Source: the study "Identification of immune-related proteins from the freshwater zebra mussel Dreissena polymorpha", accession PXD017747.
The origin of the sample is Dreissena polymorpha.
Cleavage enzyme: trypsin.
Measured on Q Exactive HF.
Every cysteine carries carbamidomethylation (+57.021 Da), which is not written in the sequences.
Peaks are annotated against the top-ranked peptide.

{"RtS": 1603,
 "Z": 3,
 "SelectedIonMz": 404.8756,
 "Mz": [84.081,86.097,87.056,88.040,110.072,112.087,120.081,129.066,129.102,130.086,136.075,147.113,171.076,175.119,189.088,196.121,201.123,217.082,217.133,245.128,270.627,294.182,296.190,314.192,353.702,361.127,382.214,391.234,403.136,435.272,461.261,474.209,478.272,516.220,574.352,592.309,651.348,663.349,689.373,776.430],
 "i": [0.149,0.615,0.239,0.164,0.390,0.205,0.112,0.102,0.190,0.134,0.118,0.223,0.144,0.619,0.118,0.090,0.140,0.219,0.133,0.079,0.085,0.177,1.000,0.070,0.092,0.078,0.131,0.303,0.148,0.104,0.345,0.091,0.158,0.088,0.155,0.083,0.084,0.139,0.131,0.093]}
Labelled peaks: [(147.113, "y1 +K"), (294.182, "y2 +F"), (391.234, "y3 +P"), (196.121, "y3++"), (592.309, "y5 +NS"), (663.349, "y6 +A"), (776.430, "y7 +I"), (129.102, "y1-H2O"), (130.086, "y1-NH3"), (87.056, "a1"), (84.081, "immonium K-NH3"), (86.097, "immonium L/I"), (110.072, "immonium H"), (120.081, "immonium F")]
Rank 1: NGQHIANSPFK
Confidence: 99%
Calculated monoisotopic mass: 1211.6047 Da | Matched intensity: 38% | Backbone bonds with an ion: 6 of 10 | Taxon: Dreissena polymorpha | Measured neutral mass: 1211.605 Da | Order taken from the database: N1-H4, N7-S8